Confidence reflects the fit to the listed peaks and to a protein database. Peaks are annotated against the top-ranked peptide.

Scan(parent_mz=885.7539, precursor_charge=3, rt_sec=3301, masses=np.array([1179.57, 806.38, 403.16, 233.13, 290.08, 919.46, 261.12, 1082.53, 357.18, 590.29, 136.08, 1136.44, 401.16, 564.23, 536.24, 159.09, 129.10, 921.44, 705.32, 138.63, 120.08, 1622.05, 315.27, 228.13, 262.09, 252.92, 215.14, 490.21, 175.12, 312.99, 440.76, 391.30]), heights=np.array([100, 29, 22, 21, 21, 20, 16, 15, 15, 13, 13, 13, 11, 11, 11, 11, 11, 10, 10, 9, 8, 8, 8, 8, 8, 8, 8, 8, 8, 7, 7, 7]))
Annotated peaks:
ion	m/z
y7	705.32
y8	806.38
y9	919.46
y10	1082.53
y11	1179.57
y11^2	590.29
b2	290.08
b3	403.16
b10	1136.44
y1-H2O	129.10
a2	262.09
internal LT	215.14
internal IN	228.13
internal PY-CO	233.13
internal PY	261.12
imm(Y)	136.08
Rank 1: C(cam)ELSSSQQTDINLPYLTMDASGPK
How sure: 0.90
Modified residues: carbamidomethylation on C1; Chemical formula: C111H179N29O42S2; Theoretical neutral mass: 2654.2204 Da; Mass error: +7.3 ppm; Bond coverage: 8 of 23; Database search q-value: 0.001; Residues whose order the peaks leave open: C1-E2, S4-D10, I11-L13, M18-K24

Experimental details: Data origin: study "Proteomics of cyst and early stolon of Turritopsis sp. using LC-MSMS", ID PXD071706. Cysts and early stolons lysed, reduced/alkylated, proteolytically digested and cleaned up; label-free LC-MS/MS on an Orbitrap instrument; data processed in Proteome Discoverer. Sample conditions: organism: Turritopsis sp; material: early stolon; treatment: mechanical injury. The digest was prepared with trypsin. MS/MS on LTQ Orbitrap, fragmentation by HCD.